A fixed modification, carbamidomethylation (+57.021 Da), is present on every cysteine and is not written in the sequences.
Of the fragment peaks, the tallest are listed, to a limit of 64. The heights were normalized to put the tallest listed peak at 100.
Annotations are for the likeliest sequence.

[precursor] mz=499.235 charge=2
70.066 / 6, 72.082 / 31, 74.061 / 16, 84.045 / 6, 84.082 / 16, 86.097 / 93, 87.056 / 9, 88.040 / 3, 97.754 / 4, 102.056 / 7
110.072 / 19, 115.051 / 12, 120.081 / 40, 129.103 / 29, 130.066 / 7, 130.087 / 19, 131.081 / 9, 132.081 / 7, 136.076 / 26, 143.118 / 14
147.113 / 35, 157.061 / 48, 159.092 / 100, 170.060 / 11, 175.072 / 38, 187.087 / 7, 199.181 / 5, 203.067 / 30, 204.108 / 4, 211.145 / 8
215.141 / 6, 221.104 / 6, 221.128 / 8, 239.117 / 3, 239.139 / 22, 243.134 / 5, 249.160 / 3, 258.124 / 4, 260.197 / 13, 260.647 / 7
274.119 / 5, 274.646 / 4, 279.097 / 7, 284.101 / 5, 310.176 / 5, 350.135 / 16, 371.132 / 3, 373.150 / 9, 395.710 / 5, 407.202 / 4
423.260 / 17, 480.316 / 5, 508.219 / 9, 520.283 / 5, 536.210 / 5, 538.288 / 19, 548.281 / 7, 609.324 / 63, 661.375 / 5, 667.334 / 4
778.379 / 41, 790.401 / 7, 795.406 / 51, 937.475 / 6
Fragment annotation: Imm-K-NH3 at 84.082; Imm-L/I at 86.097; Imm-D at 88.040; y1-H2O at 129.103; y1-NH3 at 130.087; Imm-Y at 136.076; y1 at 147.113; Imm-W at 159.092; a2 at 175.072; b2 at 203.067; internal WA at 258.124; y2 at 260.197; internal DY at 279.097; internal ADY at 350.135; b3-H2O at 371.132; internal DWA at 373.150; y3 at 423.260; y4 at 538.288; y5 at 609.324; y6-NH3 at 778.379; y6 at 795.406
Call: SDWADYLK
Assignment confidence: confident
Modified residues: none
Chemical formula: C46H64N10O15
Monoisotopic mass: 996.4553 Da
Backbone bonds with an ion: 6 of 7
Species: Flavobacterium johnsoniae
Order not shown by the fragments: S1-D2

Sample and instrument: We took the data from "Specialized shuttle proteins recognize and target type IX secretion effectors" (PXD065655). Sample species: Flavobacterium johnsoniae. Sample details: strain: CJ1827 (streptomycin-resistant derivative of ATCC 17061); material: cell lysate; medium: Casitone Yeast Extract (CYE); extract: anti-GFP co-immunoprecipitation after DSSO cross-linking. Digested with trypsin. Run on Q Exactive Plus. Fragment m/z values are singly charged equivalents where a charge could be assigned, and as recorded otherwise.